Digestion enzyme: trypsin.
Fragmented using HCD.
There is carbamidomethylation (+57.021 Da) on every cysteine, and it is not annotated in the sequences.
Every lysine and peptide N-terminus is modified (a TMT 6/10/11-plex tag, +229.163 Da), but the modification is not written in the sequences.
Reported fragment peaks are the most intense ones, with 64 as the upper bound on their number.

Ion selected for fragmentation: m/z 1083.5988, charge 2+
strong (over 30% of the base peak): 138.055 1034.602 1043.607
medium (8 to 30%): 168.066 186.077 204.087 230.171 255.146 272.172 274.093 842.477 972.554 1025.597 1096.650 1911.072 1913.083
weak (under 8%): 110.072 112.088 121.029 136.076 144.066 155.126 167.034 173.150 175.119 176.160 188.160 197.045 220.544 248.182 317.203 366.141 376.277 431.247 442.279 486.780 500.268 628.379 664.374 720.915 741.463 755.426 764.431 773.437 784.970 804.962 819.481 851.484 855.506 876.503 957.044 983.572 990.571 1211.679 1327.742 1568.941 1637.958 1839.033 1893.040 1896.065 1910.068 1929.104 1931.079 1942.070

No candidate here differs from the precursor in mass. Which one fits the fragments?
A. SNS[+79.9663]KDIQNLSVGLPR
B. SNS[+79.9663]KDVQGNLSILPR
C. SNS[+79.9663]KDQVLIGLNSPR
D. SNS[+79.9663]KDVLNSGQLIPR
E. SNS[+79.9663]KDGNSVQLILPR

(A)
Series b and y, matched ions: 13 for A, 8 for B, 8 for C, 8 for D and 8 for E.

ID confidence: 99%
Ions assigned:
- y(1), 175.119
- y(2), 272.172
- y(4), 442.279
- y(6), 628.379
- y(7), 741.463
- y(8), 855.506
- y(9), 983.572
- y(10), 1096.650
- y(11), 1211.679
- y(12), 1568.941
- y(12)^2, 784.970
- b(1), 317.203
- b(2), 431.247
- y(2)-NH3, 255.146
- y(13)-H3PO4, 1637.958
- y(13)-H3PO4^2, 819.481
- y(14)-H3PO4^2, 876.503
- b(3)-H3PO4, 500.268
- b(5)-H3PO4, 972.554
- b(8)-H3PO4, 1327.742
- b(8)-H3PO4^2, 664.374
- b(9)-H3PO4^2, 720.915
- b(10)-H3PO4^2, 764.431
- b(12)-H3PO4^2, 842.477
- precursor-H3PO4^2, 1034.602
- imm. R-NH3, 112.088
- intact tag, 230.171